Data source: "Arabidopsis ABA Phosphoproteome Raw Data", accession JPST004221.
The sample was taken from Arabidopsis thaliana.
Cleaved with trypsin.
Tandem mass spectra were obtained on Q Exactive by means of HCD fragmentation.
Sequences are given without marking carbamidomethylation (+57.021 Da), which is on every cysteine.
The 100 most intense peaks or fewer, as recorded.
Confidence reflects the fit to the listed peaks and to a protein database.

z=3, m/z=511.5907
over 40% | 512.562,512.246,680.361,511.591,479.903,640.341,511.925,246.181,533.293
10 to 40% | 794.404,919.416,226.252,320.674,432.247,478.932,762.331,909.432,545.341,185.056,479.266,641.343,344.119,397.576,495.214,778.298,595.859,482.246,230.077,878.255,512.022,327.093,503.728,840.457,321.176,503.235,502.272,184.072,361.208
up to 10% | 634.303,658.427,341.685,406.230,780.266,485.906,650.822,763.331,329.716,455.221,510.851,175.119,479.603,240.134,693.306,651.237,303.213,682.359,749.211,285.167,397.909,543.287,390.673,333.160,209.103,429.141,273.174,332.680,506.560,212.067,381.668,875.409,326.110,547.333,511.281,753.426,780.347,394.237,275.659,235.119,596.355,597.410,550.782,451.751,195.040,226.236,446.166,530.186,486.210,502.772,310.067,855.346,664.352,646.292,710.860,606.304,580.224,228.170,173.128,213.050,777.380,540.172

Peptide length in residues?
It contains 13 residues.

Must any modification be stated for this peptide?
Yes. The peptide carries the following: phosphorylation on S3.

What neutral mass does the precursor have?
Neutral mass = 3 × (m/z − 1.00728) = 1531.750 Da.

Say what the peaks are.
b2 at 285.167, y6 2+ at 320.674, y6 2+ isotope at 321.176, b6-H3PO4 2+ at 341.685, b6-H2O 2+ at 381.668, b6 2+ at 390.673, y4 at 406.230, p-H3PO4 3+ at 478.932, p-H3PO4 3+ isotope at 479.266, p-H3PO4 3+ 2nd isotope at 479.603, b4-H3PO4 at 482.246, p 3+ at 511.591, p 3+ isotope at 511.925, y5 at 543.287, b4 at 580.224, b11-H2O 2+ at 634.303, y6 at 640.341, y6 isotope at 641.343, b6-H3PO4 at 682.359, b5 at 693.306, y7 at 753.426, b6-H2O at 762.331, b6-H2O isotope at 763.331, b6 at 780.347, y8 at 840.457, b7-H2O at 875.409

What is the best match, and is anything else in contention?
* RQS(ph)QISIPHSATK: 99%